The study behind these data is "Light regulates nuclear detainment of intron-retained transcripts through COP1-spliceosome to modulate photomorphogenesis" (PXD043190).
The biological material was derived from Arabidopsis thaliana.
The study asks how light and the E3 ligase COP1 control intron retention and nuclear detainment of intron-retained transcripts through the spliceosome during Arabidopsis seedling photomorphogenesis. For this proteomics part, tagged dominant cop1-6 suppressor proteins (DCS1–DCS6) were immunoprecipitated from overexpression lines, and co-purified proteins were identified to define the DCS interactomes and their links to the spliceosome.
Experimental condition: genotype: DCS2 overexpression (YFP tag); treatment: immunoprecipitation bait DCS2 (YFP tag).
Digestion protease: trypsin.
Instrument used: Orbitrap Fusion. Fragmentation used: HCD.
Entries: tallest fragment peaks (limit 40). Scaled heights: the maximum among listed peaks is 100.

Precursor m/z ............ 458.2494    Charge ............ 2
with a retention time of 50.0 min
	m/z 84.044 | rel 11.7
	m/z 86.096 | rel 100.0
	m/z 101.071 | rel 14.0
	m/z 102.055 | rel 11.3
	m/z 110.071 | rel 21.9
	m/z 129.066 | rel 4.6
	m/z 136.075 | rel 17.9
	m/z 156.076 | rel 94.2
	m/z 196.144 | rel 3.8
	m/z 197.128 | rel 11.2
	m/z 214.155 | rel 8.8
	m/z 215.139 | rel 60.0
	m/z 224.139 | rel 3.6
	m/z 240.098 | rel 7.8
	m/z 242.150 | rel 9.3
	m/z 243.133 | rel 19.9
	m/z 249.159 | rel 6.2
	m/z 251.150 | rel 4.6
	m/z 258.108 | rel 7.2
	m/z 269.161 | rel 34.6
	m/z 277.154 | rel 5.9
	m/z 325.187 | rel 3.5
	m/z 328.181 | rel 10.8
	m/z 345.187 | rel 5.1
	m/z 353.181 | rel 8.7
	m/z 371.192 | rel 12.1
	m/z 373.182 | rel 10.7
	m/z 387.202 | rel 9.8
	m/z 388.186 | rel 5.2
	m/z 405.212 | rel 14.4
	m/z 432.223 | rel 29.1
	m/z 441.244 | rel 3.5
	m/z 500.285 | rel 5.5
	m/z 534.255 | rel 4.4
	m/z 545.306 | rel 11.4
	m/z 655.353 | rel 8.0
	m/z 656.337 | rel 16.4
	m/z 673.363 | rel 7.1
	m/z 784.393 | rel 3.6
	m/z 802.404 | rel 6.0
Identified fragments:
m/z 84.044: immonium E-H2O
m/z 86.096: immonium L/I
m/z 101.071: immonium Q
m/z 102.055: immonium E
m/z 110.071: immonium H
m/z 136.075: immonium Y
m/z 156.076: y1
m/z 214.155: QI-CO internal
m/z 215.139: a2
m/z 240.098: EQ-H2O internal
m/z 242.150: QI internal
m/z 243.133: b2
m/z 249.159: IY-CO internal
m/z 251.150: y2-H2O
m/z 258.108: EQ internal
m/z 269.161: y2
m/z 277.154: IY internal
m/z 353.181: b3-H2O
m/z 371.192: b3
m/z 405.212: QIY internal
m/z 432.223: y3
m/z 534.255: EQIY internal
m/z 545.306: y4
m/z 656.337: y5-NH3
m/z 673.363: y5
m/z 784.393: y6-H2O
m/z 802.404: y6
Call: LEQIYLH
Probability correct: 0.50
Competing matches: IEQIYLH (0.50)
The I/L forms fit the peaks equally well.
Measured neutral mass: 914.484 Da